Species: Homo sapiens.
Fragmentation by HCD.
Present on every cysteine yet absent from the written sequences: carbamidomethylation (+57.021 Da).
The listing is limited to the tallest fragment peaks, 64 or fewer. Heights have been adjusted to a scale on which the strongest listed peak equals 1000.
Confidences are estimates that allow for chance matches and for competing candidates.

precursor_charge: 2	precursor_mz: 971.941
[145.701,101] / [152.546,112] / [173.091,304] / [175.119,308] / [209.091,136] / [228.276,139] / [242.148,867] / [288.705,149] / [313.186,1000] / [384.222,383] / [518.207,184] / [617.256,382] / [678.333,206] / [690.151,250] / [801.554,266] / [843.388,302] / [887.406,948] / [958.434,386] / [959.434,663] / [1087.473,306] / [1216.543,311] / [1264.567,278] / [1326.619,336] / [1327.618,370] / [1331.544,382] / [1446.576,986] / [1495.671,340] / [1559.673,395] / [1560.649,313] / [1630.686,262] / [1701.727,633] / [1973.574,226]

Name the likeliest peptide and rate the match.
LQAALDDEEAGGRPAM[+15.9949]EPG
Match confidence: confident, 99%

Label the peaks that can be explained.
173.091 -> y2, 242.148 -> b2, 313.186 -> b3, 384.222 -> b4, 617.256 -> y6, 887.406 -> y9, 958.434 -> y10, 1087.473 -> y11, 1326.619 -> b13, 1327.618 -> b13 M+1, 1331.544 -> y13, 1446.576 -> y14, 1630.686 -> y16, 1701.727 -> y17